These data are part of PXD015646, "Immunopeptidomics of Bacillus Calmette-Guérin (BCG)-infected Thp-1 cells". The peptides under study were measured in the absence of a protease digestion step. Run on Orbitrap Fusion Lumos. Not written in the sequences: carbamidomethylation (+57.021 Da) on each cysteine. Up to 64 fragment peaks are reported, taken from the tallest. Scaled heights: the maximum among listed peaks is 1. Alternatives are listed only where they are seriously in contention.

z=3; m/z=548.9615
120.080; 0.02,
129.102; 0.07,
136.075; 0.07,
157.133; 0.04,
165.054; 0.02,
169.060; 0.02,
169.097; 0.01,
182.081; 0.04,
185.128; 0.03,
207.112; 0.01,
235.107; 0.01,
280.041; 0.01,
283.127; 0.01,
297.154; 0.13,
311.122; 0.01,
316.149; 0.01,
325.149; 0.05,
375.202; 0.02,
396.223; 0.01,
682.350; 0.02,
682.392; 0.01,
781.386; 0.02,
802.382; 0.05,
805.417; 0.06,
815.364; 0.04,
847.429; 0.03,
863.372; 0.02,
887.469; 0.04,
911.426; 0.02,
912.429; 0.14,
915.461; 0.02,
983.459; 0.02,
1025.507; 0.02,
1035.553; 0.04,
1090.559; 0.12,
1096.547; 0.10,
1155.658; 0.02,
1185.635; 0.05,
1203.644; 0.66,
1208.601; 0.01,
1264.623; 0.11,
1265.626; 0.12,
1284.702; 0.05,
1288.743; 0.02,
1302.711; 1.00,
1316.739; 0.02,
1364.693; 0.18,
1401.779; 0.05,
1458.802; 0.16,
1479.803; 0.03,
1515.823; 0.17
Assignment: EGGVVLREPQRIYE
Confidence in the match: 0.99
Other candidates: -
Modifications: none
Elemental formula: C72H117N21O23
Error: -0.3 ppm
Matched intensity: 63%
Backbone bonds with an ion: 8 of 13
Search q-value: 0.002
Protein match: Large ribosomal subunit protein uL18m (MRPL18, Q9H0U6)
Location: 167-180
Observed mass: 1643.863 Da
Residues whose order the peaks leave open: R7-E8, P9-I12, Y13-E14
Explained peaks:
mz,ion
311.122,y2 +YE
805.417,y6
1090.559,y8 +RE
1203.644,y9 +L
1302.711,y10 +V
1401.779,y11 +V
1458.802,y12 +G
1515.823,y13 +G
1185.635,y9-18
1284.702,y10-18
169.060,b2-18
325.149,b4-18
1316.739,b12-18
1479.803,b13-18
136.075,Y immonium